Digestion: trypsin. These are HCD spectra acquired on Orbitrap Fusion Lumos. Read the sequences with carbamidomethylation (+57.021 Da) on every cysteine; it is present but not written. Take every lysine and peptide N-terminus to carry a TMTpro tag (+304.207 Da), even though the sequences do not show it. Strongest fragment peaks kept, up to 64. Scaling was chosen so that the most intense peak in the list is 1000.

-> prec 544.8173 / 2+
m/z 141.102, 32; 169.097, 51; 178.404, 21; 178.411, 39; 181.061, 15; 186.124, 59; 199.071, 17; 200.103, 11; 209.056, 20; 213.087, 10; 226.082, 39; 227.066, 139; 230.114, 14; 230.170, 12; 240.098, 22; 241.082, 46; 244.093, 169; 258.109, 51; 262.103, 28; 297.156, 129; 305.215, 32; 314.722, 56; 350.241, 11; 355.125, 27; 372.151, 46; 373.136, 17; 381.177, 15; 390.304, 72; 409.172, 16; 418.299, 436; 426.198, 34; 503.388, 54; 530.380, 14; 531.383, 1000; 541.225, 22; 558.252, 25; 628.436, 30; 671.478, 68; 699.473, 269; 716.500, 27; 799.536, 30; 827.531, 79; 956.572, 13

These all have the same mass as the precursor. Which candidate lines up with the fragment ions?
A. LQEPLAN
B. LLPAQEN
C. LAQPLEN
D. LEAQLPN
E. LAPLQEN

LLPAQEN (B). Matched b and y ion counts: 2 for A, 8 for B, 4 for C, 3 for D and 5 for E.

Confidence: 99%
Peak assignments:
int. PA-CO	141.10
int. PA	169.10
int. AQ	200.10
int. QE-CO	230.11
int. QE-H2O	240.10
y2-H2O	244.09
int. QE	258.11
y2	262.10
int. PAQ	297.16
tag ion	305.22
y3-H2O	372.15
y3-NH3	373.14
a1	390.30
b1	418.30
int. PAQE	426.20
a2	503.39
b2	531.38
y5-NH3	541.23
y5	558.25
b3	628.44
a4	671.48
b4	699.47
a5	799.54
b5	827.53
b6	956.57